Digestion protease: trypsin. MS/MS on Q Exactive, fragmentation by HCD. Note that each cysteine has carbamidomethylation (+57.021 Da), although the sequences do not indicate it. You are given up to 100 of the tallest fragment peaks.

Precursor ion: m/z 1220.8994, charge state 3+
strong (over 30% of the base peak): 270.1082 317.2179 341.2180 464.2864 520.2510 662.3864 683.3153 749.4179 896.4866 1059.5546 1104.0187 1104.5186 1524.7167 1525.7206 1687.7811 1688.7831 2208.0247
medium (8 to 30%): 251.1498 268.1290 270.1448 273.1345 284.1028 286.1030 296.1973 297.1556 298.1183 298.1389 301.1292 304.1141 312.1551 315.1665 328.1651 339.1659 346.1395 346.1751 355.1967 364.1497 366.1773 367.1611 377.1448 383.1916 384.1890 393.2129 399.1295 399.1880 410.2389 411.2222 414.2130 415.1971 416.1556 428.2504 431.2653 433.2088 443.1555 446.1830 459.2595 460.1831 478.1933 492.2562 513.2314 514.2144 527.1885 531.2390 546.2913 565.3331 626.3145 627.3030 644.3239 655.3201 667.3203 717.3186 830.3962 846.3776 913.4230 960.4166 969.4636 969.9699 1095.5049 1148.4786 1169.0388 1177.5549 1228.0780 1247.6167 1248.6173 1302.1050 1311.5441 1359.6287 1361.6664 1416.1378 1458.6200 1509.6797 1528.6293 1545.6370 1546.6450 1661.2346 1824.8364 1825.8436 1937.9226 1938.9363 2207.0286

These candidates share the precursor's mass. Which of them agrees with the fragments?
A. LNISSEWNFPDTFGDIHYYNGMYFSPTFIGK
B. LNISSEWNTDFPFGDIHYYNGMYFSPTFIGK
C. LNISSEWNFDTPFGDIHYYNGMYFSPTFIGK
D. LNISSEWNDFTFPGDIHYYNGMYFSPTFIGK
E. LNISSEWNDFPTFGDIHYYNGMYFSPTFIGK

Best fit: D
Matched b and y ions stand at 19 for A, 20 for B, 21 for C, 23 for D and 20 for E.

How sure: almost certain
Fragment ions: 317.2179 y3, 464.2864 y4, 565.3331 y5, 662.3864 y6, 749.4179 y7, 896.4866 y8, 1059.5546 y9, 1247.6167 y11, 1361.6664 y12, 1524.7167 y13, 1687.7811 y14, 1824.8364 y15, 1937.9226 y16, 969.4636 y16²⁺, 2207.0286 y19, 1104.0187 y19²⁺, 1177.5549 y20²⁺, 1228.0780 y21²⁺, 1416.1378 y24²⁺, 341.2180 b3, 428.2504 b4, 644.3239 b6, 830.3962 b7, 1095.5049 y19-NH3²⁺, 1169.0388 y20-NH3²⁺, 410.2389 b4-H2O, 411.2222 b4-NH3, 626.3145 b6-H2O, 627.3030 b6-NH3, 270.1082 PGD internal, 286.1030 SSE-H2O internal, 297.1556 NIS-H2O internal, 304.1141 SSE internal, 315.1665 NIS internal, 328.1651 TFP-H2O internal, 346.1395 DFT-H2O internal, 346.1751 TFP internal, 364.1497 DFT internal, 366.1773 DIH internal, 377.1448 NDF internal, 383.1916 PGDI internal, 414.2130 IHY internal, 416.1556 WND internal, 433.2088 FSPT internal, 459.2595 PTFI internal, 478.1933 NDFT internal, 520.2510 PGDIH internal, 683.3153 PGDIHY internal, 969.9699 y16²⁺ 13C, 1104.5186 y19²⁺ 13C, 1248.6173 y11 13C, 1525.7206 y13 13C, 1688.7831 y14 13C, 1825.8436 y15 13C, 1938.9363 y16 13C, 2208.0247 y19 13C